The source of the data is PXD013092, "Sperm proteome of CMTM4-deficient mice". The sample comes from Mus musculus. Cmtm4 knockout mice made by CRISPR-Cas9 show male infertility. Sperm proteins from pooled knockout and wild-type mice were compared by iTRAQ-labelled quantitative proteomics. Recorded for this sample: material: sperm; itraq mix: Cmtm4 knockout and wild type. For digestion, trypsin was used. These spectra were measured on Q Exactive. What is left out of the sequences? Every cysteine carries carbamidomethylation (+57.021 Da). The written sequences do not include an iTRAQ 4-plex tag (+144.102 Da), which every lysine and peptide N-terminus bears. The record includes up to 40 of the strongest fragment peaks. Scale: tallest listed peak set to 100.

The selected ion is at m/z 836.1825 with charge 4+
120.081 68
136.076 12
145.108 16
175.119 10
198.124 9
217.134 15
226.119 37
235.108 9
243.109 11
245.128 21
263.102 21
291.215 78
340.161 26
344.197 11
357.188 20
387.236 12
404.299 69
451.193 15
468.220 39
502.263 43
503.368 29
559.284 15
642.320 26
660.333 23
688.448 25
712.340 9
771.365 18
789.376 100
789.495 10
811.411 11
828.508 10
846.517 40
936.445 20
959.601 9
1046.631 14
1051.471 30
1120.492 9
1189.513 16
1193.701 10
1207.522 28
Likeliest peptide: LEDGTEFDSSLPQNQPFVFSLGTGQVIK (very high)
Modifications: only the fixed ones
Calculated mass: 3340.7071 Da
Bond coverage: 16 of 27
From protein: Peptidyl-prolyl cis-trans isomerase FKBP2 (Fkbp2, P45878)
Annotated peaks: 291.215 y1, 404.299 y2, 503.368 y3, 688.448 y5, 789.495 y6, 846.517 y7, 959.601 y8, 1046.631 y9, 1193.701 y10, 387.236 b2, 502.263 b3, 559.284 b4, 660.333 b5, 789.376 b6, 936.445 b7, 1051.471 b8, 828.508 y7-H2O, 642.320 b5-H2O, 771.365 b6-H2O, 1120.492 b9-H2O, 1207.522 b10-H2O, 198.124 internal-PQ-CO, 217.134 internal-PF-CO, 226.119 internal-PQ, 235.108 internal-FS, 243.109 internal-QN, 245.128 internal-PF, 263.102 internal-FD, 340.161 internal-PQN, 344.197 internal-PFV, 468.220 internal-PQNQ, 712.340 internal-PQNQPF, 120.081 imm(F), 145.108 tag ion